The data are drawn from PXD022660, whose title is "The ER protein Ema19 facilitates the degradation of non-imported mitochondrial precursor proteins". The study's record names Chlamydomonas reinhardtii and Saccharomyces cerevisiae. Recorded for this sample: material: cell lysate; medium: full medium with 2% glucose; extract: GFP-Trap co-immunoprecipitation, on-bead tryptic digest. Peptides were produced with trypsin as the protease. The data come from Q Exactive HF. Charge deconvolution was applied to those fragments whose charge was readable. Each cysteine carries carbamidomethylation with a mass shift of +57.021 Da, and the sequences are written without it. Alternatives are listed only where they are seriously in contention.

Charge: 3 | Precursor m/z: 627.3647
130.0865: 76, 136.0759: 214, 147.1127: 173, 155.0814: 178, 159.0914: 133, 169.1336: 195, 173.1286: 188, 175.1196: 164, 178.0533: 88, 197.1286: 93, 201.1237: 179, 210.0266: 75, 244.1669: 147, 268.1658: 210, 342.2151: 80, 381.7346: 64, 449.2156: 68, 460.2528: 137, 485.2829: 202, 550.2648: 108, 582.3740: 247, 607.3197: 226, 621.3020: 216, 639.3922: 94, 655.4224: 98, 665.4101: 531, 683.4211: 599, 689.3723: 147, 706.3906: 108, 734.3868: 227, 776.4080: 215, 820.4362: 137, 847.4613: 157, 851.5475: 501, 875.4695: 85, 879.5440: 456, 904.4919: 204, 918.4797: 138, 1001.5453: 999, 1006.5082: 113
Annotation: 1001.5453 y10 | 683.4211 b6 | 665.4101 b6-H2O | 851.5475 a8 | 879.5440 b8 | 582.3740 b5 | 734.3868 y7 | 621.3020 y6 | 268.1658 internal PGL | 904.4919 y9 | 169.1336 internal PV-CO | 155.0814 internal PG | 147.1127 y1 | 550.2648 y5 | 655.4224 a6 | 197.1286 internal PV | 342.2151 b6++ | 130.0865 y1-NH3 | 449.2156 y4 | 381.7346 b7-H2O++
Peptide candidates:
1. RILAQTPVPGLLATMGNK (0.99)
Modifications: none; Monoisotopic mass: 1879.0713 Da; Bond coverage: 9 of 17; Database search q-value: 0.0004; Protein's organism: Saccharomyces cerevisiae; Order taken from the database: R1-Q5, P7-V8, G10-L11, M15-N17